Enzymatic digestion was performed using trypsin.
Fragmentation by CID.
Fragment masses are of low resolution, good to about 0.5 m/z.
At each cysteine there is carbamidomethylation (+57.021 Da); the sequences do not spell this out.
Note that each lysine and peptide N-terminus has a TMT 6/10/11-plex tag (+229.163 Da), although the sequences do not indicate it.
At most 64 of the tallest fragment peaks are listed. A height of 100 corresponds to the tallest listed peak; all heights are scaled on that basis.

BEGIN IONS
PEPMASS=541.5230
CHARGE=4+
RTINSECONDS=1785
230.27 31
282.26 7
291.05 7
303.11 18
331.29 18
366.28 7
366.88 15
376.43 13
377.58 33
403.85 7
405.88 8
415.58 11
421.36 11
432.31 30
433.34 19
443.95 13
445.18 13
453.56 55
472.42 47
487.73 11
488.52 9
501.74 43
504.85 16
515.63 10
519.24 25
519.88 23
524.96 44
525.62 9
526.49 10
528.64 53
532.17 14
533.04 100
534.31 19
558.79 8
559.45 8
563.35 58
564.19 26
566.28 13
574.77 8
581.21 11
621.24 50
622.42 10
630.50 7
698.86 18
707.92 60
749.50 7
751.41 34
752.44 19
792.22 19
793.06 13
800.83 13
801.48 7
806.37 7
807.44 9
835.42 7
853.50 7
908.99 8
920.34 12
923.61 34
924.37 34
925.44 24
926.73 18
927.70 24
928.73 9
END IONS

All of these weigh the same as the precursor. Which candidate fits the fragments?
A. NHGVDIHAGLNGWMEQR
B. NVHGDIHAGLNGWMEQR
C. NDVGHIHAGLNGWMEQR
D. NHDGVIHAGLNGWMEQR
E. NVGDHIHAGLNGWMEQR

NVHGDIHAGLNGWMEQR, labeled B.

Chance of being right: 0.99
Explained peaks: 303.11 = y2, 432.31 = y3, 563.35 = y4, 282.26 = y4 2+, 749.50 = y5, 806.37 = y6, 403.85 = y6 2+, 920.34 = y7, 581.21 = y10 2+, 291.05 = b3 2+, 501.74 = b7 2+, 566.28 = b9 2+, 453.56 = b11 3+, 707.92 = b12 2+, 472.42 = b12 3+, 800.83 = b13 2+, 621.24 = b15 3+, 564.19 = y4 M+1